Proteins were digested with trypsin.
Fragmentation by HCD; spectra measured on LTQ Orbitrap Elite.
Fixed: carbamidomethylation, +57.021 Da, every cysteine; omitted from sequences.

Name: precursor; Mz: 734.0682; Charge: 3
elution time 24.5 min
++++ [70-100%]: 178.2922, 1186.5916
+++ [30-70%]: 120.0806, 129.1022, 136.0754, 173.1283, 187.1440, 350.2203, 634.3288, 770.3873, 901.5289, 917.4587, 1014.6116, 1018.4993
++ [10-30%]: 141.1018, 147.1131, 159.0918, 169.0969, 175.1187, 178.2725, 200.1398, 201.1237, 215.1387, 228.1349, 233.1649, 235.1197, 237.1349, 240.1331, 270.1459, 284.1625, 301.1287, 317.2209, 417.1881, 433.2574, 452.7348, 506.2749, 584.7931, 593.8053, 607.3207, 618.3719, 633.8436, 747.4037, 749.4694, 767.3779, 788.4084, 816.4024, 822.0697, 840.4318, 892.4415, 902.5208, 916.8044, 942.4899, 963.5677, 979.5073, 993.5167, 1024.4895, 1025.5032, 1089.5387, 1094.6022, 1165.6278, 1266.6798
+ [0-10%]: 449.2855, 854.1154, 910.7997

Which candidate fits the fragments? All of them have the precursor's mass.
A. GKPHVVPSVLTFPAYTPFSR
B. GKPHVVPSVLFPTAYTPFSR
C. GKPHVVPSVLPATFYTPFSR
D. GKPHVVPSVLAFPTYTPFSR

Answer: C
Matched b and y ion counts: 9 for A, 9 for B, 12 for C and 9 for D.

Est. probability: 99%
Peaks accounted for: 120.0806: F immonium; 136.0754: Y immonium; 169.0969: b2-17; 175.1187: y1; 270.1459: int(PAT); 284.1625: int(VPS); 433.2574: int(PHVV); 506.2749: y4; 584.7931: y10-18^2+; 593.8053: y10^2+; 607.3207: y5; 618.3719: b6; 770.3873: y6; 901.5289: b9; 917.4587: y7; 1014.6116: b10; 1018.4993: y8; 1089.5387: y9; 1186.5916: y10